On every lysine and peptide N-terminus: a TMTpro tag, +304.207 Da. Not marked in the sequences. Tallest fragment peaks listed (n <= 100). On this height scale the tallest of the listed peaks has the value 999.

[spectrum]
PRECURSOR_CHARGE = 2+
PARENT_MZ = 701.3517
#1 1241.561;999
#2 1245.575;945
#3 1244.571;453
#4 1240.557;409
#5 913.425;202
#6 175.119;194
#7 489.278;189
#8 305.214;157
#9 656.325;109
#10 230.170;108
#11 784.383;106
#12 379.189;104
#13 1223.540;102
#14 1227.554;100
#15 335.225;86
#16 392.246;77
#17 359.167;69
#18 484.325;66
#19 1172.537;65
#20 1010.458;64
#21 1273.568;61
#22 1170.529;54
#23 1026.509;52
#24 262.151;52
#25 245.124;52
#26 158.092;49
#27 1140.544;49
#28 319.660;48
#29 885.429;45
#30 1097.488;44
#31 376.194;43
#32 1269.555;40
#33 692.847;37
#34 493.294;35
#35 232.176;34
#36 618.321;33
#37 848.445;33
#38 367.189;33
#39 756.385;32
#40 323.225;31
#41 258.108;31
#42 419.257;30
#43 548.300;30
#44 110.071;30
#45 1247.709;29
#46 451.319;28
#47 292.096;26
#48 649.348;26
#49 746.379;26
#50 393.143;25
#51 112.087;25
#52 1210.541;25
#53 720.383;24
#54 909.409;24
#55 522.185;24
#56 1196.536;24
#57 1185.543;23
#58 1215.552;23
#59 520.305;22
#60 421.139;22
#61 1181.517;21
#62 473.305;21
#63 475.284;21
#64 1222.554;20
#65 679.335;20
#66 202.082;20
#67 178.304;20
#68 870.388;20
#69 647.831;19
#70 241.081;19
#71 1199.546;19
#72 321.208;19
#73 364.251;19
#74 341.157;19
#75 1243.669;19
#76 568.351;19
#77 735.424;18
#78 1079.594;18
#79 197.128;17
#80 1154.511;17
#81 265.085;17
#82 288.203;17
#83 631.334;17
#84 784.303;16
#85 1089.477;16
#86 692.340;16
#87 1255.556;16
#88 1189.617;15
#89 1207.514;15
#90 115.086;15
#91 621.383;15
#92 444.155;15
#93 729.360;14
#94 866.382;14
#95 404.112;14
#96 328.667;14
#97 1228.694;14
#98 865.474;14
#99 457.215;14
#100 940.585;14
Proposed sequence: STM[+31.9898]QELNSR
Match confidence: 0.90
Molecular formula: C49[13C]7H97N15[15N]2O22S
Monoisotopic mass: 1400.6890 Da
Precursor mass error: -0.1 ppm
Matched intensity: 27%
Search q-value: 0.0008
Protein's organism: Homo sapiens
Neutral mass: 1400.689 Da
Residues whose order the peaks leave open: none
Peak assignments: 913.425 [b5]; 175.119 [y1]; 489.278 [y4]; 305.214 [tag ion]; 656.325 [b3]; 784.383 [b4]; 392.246 [b1]; 359.167 [y3-17]; 1010.458 [y8]; 1026.509 [b6]; 262.151 [y2]; 245.124 [y2-17]; 158.092 [y1-17]; 1140.544 [b7]; 885.429 [a5]; 376.194 [y3]; 493.294 [b2]; 618.321 [y5]; 756.385 [a4]; 746.379 [y6]; 393.143 [internal TM[+31.9898]Q]; 112.087 [imm(R-17)]; 909.409 [y7]; 522.185 [internal TM[+31.9898]QE]; 421.139 [internal M[+31.9898]QE]; 475.284 [b2-18]; 364.251 [a1]; 692.340 [precursor-18^2+]

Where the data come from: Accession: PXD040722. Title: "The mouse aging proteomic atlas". The sample originates from Mus musculus. Conditions of this sample: strain: C57BL/6J; genotype: wild type; mixed in run: ages 6, 15, 24 and 30 months. Proteins were proteolysed with trypsin. Instrument for these spectra: Orbitrap Fusion Lumos.